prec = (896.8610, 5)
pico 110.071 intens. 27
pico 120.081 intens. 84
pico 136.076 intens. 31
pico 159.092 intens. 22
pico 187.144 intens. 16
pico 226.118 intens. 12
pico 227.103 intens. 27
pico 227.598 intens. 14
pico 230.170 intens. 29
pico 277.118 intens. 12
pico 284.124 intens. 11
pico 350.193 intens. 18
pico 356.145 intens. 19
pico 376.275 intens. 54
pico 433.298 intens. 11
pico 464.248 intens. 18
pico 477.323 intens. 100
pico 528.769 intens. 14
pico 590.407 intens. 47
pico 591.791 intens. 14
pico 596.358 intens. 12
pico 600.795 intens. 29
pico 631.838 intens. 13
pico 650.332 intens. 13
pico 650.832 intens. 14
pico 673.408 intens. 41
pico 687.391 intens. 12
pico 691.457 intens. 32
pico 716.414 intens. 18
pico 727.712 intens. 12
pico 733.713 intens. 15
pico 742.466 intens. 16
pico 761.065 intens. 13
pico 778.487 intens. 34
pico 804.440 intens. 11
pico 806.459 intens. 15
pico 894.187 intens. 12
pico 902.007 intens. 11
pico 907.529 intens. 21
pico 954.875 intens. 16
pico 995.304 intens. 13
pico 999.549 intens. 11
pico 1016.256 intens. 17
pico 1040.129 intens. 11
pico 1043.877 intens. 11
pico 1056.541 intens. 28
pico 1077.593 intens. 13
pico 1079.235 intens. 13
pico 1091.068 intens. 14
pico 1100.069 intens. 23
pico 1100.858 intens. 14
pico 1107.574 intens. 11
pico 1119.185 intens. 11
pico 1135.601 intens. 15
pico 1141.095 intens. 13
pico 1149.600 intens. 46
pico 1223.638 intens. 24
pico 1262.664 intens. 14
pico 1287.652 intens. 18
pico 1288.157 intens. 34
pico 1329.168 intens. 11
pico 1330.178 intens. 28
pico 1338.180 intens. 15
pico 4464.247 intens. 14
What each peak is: 477.323 [y2]; 120.081 [imm(F)]; 376.275 [y1]; 590.407 [y3]; 1149.600 [b19++]; 778.487 [y5]; 1288.157 [b21++ iso1]; 691.457 [y4]; 600.795 [b9++]; 230.170 [cleaved tag]; 1056.541 [b7]; 110.071 [imm(H)]; 227.103 [internal PE]; 1100.069 [b18++]; 907.529 [y6]; 356.145 [internal PEE]; 350.193 [b4++]; 464.248 [b6++]; 1287.652 [b21++]; 1338.180 [b22++]; 733.713 [b18+++]; 1091.068 [b18-H2O++]; 650.832 [b10++ iso1]; 528.769 [b7++]; 1262.664 [y9]; 591.791 [b9-H2O++]; 650.332 [b10++]; 1141.095 [b19-NH3++]; 631.838 [y9++]; 277.118 [internal FE]; 1329.168 [b22-H2O++]
Interpretation: [TMT6plex]-AHFNLDESGVLSLDRVESVFETLVEDSPEEESTLTK[TMT6plex] (90%)
Molecular formula: C190[13C]8H313N45[15N]2O70
Error: +2.2 ppm
Backbone bonds with an ion: 16 of 35
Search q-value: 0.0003
Protein match: Hypoxia up-regulated protein 1 (Hyou1, Q9JKR6)
Protein's organism: Mus musculus
Order taken from the database: A1-N4, L5-D6, S8-G9, L11-S18, F20-E21, L23-S27, P28-E30

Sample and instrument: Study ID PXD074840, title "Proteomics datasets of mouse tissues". The sample derives from Mus musculus. Recorded for this sample: strain: C57BL/6N; sex: male and female mixed in TMT set. Digestion was done with trypsin. Run on Orbitrap Exploris 240, fragmented with HCD.